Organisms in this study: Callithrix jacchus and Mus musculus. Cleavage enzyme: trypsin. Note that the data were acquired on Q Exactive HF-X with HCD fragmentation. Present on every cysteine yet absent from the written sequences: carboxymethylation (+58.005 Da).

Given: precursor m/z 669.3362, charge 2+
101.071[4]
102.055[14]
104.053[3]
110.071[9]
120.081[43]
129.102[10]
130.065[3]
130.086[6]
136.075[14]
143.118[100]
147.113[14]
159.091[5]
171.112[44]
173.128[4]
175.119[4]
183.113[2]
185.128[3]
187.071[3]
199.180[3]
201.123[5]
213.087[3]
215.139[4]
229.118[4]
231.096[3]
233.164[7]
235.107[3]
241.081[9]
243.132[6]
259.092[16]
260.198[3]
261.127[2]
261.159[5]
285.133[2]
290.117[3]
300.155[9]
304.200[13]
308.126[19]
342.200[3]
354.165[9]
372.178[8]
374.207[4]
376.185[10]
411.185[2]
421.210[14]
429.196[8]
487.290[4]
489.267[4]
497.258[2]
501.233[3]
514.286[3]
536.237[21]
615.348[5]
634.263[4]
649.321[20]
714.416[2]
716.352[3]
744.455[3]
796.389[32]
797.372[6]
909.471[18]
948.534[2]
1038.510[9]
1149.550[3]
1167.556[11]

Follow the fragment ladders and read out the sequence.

The precursor is at m/z 669.3362, its charge is 2+, and its neutral mass is 1336.658 Da.

From a start of water plus a proton (19.018), the y ions read from the C-terminal end:
y1 147.113: +128.095 = K
y2 308.126: +161.013 = C(+58.01)
y3 421.210: +113.084 = L/I
y4 536.237: +115.027 = D
y5 649.321: +113.084 = L/I
y6 796.389: +147.068 = F
y7 909.471: +113.082 = L/I
y8 1038.510: +129.039 = E
y9 1167.556: +129.046 = E
From the last y ion to the whole peptide (MH+): 170.11 = possibly A + V, or G + L/I (order not shown)

The b series goes from the N-terminus, and its starting value is a proton (1.007):
b2 171.112: +170.105 = possibly A + V, or G + L/I (order not shown)
b3 300.155: +129.043 = E
b4 429.196: +129.041 = E

From these steps alone: (170.105 Da)EELFLDLCK. Mass does not tell L from I, so L stands for either.

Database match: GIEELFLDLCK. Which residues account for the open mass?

GI weighs 170.106, for the gap of 170.105.
The peptide's calculated mass is 1336.658 Da.

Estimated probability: 0.99
Annotated peaks: 143.12 a2+; 171.11 b2+; 120.08 immonium F; 796.39 y6+; 536.24 y4+; 649.32 y5+; 308.13 y2+; 909.47 y7+; 259.09 int EE; 102.06 immonium E; 147.11 y1+; 421.21 y3+; 1167.56 y9+; 129.10 y1-H2O+; 376.19 int FLD; 241.08 int EE-H2O; 1038.51 y8+; 300.16 b3+; 354.17 int IEE-H2O; 429.20 b4+; 372.18 int IEE; 233.16 int LF-CO; 243.13 int IE; 130.09 y1-NH3+; 201.12 int LD-CO; 261.16 int LF; 489.27 int LFLD; 215.14 int IE-CO; 229.12 int LD; 342.20 int LDL; 290.12 y2-H2O+; 1149.55 y9-H2O+; 231.10 int EE-CO; 411.19 b4-H2O+